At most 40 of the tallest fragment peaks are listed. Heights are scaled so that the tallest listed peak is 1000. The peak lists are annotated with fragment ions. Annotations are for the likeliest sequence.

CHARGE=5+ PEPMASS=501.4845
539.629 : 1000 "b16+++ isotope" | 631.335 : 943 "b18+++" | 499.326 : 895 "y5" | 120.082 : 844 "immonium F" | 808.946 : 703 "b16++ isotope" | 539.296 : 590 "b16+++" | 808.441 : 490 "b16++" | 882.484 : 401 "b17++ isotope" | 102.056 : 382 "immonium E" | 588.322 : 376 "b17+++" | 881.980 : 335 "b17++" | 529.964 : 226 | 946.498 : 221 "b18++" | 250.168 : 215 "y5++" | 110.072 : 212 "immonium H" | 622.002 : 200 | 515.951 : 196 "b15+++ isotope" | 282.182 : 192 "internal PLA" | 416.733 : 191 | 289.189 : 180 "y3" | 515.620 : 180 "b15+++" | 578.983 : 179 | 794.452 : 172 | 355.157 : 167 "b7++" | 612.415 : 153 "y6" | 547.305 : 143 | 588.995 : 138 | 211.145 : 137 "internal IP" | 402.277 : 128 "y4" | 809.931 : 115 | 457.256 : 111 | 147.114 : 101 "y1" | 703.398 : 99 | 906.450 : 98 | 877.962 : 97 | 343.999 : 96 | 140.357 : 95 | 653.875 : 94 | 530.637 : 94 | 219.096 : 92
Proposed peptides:
1. HGGDRADLTIVRVPGAFEIPLAAK - 90%
Modified residues: none; Precursor mass error: +6.2 ppm; Matched intensity: 80%; Bonds covered: 9 of 23; Precursor neutral mass: 2502.386 Da

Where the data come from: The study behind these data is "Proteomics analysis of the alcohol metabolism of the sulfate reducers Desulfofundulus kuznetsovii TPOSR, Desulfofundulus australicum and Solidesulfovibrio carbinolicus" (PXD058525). Digest: trypsin. Measured on Orbitrap Exploris 480 (HCD).